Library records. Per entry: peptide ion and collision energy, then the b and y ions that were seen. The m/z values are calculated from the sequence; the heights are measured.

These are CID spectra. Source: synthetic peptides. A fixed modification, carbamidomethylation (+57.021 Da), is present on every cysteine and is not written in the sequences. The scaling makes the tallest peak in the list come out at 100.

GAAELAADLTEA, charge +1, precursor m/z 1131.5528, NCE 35
442.230		2.22 b5
513.267		4.44 b6
584.304		8.89 b7
619.293		2.22 y6
690.330		4.44 y7
699.331		18.88 b8
803.415		4.44 y8
812.415		44.43 b9
913.463		38.89 b10
1042.505		100.00 b11

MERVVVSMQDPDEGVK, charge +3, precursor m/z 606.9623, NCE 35
261.090		2.00 b2
303.203		4.00 y3
308.168		2.00 b5^2
322.666		18.99 y6^2
357.702		7.00 b6^2
380.180		6.00 y7^2
401.218		7.00 b7^2
417.191		12.00 b3
432.245		6.00 y4
444.209		30.00 y8^2
466.738		41.99 b8^2
509.729		17.00 y9^2
516.260		11.00 b4
530.768		56.01 b9^2
547.272		4.00 y5
553.245		36.01 y10^2
588.281		56.01 b10^2
615.328		18.99 b5
636.807		1.00 b11^2
644.325		87.01 y6
652.314		2.00 y12^2
694.321		3.00 b12^2
714.397		47.00 b6
758.842		2.00 b13^2
759.352		100.00 y7
779.898		4.00 y14^2
787.353		5.00 b14^2
801.429		30.00 b7
836.887		66.02 b15^2
844.420		5.00 y15^2
887.411		56.98 y8
932.469		18.99 b8
1018.451		5.00 y9
1060.528		3.00 b9
1105.483		6.00 y10
1175.555		5.00 b10

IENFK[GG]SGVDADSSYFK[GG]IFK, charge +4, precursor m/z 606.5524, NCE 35
217.139		2.00 y4^3
243.134		14.00 b2
294.181		7.00 y2
357.177		7.00 b3
373.695		9.00 b5^2
398.739		7.00 y5^2
407.265		8.00 y3
417.211		3.00 b6^2
440.559		3.00 y10^3
445.722		3.00 b7^2
478.902		4.00 y11^3
480.271		5.00 y6^2
495.256		9.00 b8^2
504.245		15.00 b4
511.924		5.00 y12^3
523.787		6.00 y7^2
530.931		2.00 y13^3
552.770		5.00 b9^2
559.942		11.00 y14^3
567.303		12.00 y8^2
588.288		18.99 b10^2
624.817		6.00 y9^2
640.655		15.00 y15^3
645.802		4.00 b11^2
649.403		12.00 y4
660.335		10.00 y10^2
672.981		6.00 b16^3
689.318		1.00 b12^2
689.678		17.00 y16^3
710.676		3.00 b17^3
717.849		37.01 y11^2
727.692		100.00 y17^3
732.834		8.00 b13^2
746.383		24.00 b5
759.699		3.00 b18^3
767.383		20.00 y12^2
770.706		17.00 y18^3
795.894		14.00 y13^2
796.472		45.00 y5
814.365		3.00 b14^2
833.415		3.00 b6
839.410		70.02 y14^2
887.900		2.00 b15^2
890.437		2.00 b7
959.535		5.00 y6
960.479		6.00 y15^2
989.505		1.00 b8
1008.969		4.00 b16^2
1046.567		2.00 y7
1065.510		3.00 b17^2
1133.599		2.00 y8
1248.626		1.00 y9

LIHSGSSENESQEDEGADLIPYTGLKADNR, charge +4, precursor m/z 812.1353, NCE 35
289.162		9.00 y2
364.234		2.00 b3
437.741		1.00 y8^2
463.222		2.00 b9^2
475.226		2.00 y4
519.272		4.00 y9^2
527.744		6.00 b10^2
567.799		52.00 y10^2
571.260		6.00 b11^2
578.300		2.00 y16^3
595.320		3.00 b6
603.321		2.00 y5
616.643		2.00 y17^3
624.341		34.01 y11^2
635.289		14.00 b12^2
659.657		4.00 y18^3
680.883		34.01 y12^2
682.352		13.00 b7
699.810		28.00 b13^2
702.343		9.00 y19^3
716.405		2.00 y6
731.354		12.00 y20^3
738.396		77.00 y13^2
757.324		36.01 b14^2
773.915		42.99 y14^2
802.426		100.00 y15^2
821.845		3.00 b15^2
850.356		13.00 b16^2
855.396		2.00 y23^3
866.947		42.99 y16^2
874.474		2.00 y8
884.407		1.00 y24^3
885.874		17.00 b17^2
913.418		1.00 y25^3
924.460		89.99 y17^2
925.437		36.01 b9
943.388		20.00 b18^2
948.117		2.00 b27^3
961.436		3.00 y27^3
986.460		6.00 b28^3
988.982		60.99 y18^2
999.930		11.00 b19^2
1007.122		2.00 y28^3
1024.474		2.00 b29^3
1037.537		2.00 y9
1044.817		14.00 y29^3
1053.011		14.00 y19^2
1054.480		29.00 b10
1056.472		15.00 b20^2
1096.527		18.99 y20^2
1134.590		15.00 y10
1141.512		10.00 b11
1269.571		5.00 b12
1398.613		2.00 b13